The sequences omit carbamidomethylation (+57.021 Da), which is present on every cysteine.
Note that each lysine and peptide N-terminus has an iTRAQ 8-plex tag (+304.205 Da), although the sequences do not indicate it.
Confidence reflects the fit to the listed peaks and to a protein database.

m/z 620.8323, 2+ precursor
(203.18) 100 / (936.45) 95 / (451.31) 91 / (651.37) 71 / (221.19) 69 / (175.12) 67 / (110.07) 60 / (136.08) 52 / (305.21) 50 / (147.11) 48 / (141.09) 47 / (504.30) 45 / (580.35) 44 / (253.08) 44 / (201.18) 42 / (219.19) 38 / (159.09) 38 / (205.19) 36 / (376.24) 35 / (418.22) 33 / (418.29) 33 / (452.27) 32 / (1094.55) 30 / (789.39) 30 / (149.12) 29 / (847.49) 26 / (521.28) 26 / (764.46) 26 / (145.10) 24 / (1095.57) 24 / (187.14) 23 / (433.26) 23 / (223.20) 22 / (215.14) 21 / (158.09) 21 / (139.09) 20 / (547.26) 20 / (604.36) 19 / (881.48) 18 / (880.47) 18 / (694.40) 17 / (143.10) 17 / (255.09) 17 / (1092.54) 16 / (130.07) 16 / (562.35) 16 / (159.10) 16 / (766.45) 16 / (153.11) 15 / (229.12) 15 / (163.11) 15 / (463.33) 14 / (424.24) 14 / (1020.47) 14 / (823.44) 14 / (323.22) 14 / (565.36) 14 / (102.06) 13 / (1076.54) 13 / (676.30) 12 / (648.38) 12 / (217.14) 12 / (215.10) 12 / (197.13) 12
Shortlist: {"FLEEGWR": "90%"}
Modified residues: only the fixed ones | Calculated mass: 1239.6555 Da | Cleavages seen: 6 of 6 | Species: Penaeus vannamei | Neutral mass: 1239.650 Da | Specificity: one end was not made by the enzyme | Residues the ladder does not order: none
Annotation: y(1) (175.12), y(3) (418.22), y(4) (547.26), y(5) (676.30), y(6) (789.39), b(2) (565.36), b(3) (694.40), b(4) (823.44), b(5) (880.47), y(1)-NH3 (158.09), imm(E) (102.06), imm(W) (159.09)

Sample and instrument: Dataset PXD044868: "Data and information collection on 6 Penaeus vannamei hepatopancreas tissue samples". Organism of origin: Penaeus vannamei. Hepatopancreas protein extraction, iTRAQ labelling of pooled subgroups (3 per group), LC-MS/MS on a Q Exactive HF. Enzyme used for proteolysis: trypsin. Instrument = Q Exactive HF.